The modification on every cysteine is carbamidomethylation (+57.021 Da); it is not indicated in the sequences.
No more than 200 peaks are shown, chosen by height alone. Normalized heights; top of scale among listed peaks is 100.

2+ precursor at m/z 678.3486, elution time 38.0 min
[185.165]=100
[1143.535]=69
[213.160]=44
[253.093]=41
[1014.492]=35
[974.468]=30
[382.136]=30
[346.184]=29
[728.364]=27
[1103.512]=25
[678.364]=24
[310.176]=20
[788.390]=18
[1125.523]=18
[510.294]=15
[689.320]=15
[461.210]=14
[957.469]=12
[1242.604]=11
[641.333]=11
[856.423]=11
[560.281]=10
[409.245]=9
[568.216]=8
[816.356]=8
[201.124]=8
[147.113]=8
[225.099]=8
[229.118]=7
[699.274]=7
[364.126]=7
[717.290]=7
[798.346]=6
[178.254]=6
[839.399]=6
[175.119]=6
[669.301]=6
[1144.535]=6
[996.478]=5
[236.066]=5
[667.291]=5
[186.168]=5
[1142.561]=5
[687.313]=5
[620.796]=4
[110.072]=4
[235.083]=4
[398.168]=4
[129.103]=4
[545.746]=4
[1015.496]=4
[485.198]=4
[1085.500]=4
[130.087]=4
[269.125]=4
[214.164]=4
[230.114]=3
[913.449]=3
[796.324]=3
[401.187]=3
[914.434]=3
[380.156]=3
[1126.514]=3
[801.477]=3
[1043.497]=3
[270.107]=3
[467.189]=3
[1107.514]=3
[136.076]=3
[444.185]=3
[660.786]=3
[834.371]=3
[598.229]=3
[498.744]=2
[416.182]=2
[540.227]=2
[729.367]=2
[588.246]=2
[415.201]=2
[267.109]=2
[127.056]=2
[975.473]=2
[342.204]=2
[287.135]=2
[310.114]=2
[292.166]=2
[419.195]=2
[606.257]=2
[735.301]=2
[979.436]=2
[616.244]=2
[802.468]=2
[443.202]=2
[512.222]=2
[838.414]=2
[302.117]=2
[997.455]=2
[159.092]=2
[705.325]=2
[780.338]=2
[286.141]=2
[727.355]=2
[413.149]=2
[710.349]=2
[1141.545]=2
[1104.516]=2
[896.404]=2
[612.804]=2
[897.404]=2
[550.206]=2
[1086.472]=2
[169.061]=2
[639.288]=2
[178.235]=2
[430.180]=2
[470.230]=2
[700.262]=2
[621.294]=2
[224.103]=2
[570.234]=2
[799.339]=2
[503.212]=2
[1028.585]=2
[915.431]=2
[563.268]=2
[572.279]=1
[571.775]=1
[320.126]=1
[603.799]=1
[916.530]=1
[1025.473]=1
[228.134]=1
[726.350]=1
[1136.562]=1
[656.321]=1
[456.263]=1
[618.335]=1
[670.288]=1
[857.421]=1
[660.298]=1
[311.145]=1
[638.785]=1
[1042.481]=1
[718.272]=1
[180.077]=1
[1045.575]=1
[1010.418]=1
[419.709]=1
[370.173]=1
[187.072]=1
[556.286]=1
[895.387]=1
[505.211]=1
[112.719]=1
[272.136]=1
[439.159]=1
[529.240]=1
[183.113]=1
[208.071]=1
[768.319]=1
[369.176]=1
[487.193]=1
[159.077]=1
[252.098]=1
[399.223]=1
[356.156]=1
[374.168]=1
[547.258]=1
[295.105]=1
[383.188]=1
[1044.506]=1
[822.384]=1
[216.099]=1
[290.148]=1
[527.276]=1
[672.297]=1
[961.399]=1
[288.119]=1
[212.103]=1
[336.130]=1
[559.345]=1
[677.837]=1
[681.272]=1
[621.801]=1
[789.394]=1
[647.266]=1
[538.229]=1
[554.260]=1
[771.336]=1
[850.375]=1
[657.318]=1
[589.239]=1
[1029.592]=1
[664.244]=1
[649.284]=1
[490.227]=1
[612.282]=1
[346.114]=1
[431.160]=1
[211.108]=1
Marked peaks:
147.113 y1 +K
310.176 y2 +Y
409.245 y3 +V
510.294 y4 +T
641.333 y5 +M
728.364 y6 +S
856.423 y7 +Q
957.469 y8 +T
1014.492 y9 +G
1143.535 y10 +E
1242.604 y11 +V
213.160 b2 +IV
342.204 b3 +E
399.223 b4 +G
129.103 y1-H2O
130.087 y1-NH3
292.166 y2-H2O
710.349 y6-H2O
838.414 y7-H2O
839.399 y7-NH3
419.709 y7-H2O++
470.230 y8-H2O++
996.478 y9-H2O
498.744 y9-H2O++
1125.523 y10-H2O
563.268 y10-H2O++
612.804 y11-H2O++
185.165 a2
159.077 int. GT
169.061 int. EG-H2O
183.113 int. TV-H2O
187.072 int. EG
201.124 int. TV
211.108 int. VE-H2O
212.103 int. TQ-H2O
216.099 int. QS
229.118 int. VE
230.114 int. TQ
269.125 int. GTQ-H2O
270.107 int. EGT-H2O
286.141 int. VEG
287.135 int. GTQ
288.119 int. EGT
302.117 int. SMT-H2O
320.126 int. SMT
374.168 int. GTQS
419.195 int. SMTV
136.076 imm(Y)
186.168 a2 iso1
214.164 b2 iso1
729.367 y6 iso1
857.421 y7 iso1
1015.496 y9 iso1
1144.535 y10 iso1
ID: IVEGTQSMTVYK - very strong
Formula: C59H98N14O20S
Theoretical neutral mass: 1354.6803 Da
Error: +1.8 ppm
Explained intensity: 48%
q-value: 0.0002
Protein match: D-xylose-binding periplasmic protein (Moth_2022, Q2RGX1)

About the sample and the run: This one is from Moorella thermoacetica ATCC 39073. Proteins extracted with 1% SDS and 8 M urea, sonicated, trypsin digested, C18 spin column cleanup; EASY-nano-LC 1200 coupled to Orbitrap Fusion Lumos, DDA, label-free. Recorded for this sample: strain: ATCC 39073. The peptides come from proteins digested with trypsin. Run on Orbitrap Fusion Lumos, fragmented with HCD.